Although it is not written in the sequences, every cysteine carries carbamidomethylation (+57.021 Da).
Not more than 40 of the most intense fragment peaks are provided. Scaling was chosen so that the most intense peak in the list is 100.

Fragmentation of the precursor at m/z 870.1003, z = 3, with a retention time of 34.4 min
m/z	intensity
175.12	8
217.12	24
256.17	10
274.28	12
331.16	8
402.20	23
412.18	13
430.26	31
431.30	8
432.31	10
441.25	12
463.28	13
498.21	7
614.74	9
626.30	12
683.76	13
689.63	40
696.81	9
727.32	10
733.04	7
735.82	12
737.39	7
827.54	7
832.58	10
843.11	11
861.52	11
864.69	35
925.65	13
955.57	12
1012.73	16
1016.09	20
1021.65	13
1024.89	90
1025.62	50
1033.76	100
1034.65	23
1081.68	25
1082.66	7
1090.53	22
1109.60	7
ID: GSEGVIPAAEQVPGERYEHGDRVR - 0.90
Monoisotopic mass: 2607.2790 Da
Explained intensity: 33%
Organism: Mycolicibacterium smegmatis
Residues the ladder does not order: G1-G4, V5-I6, P7-V12, P13-R22
Identified fragments: y18++ at 1033.76, y18+++ at 689.63, y3 or b5 at 430.26, a5 at 402.20, b11-H2O at 1021.65, y2 at 274.28, y12++ at 735.82, b3-H2O or y2-H2O at 256.17, y1 at 175.12, b4 at 331.16

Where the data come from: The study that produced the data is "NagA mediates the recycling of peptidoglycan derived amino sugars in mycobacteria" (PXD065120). The sample was taken from Mycolicibacterium smegmatis. Sample details: material: whole cells; medium: Middlebrook 7H9; time: mid-exponential phase (OD600 0.8); genotype: wild type. Enzymatic digestion was performed using trypsin. Source instrument: Orbitrap Fusion. Low-resolution MS/MS; allow 0.5 m/z on fragment masses.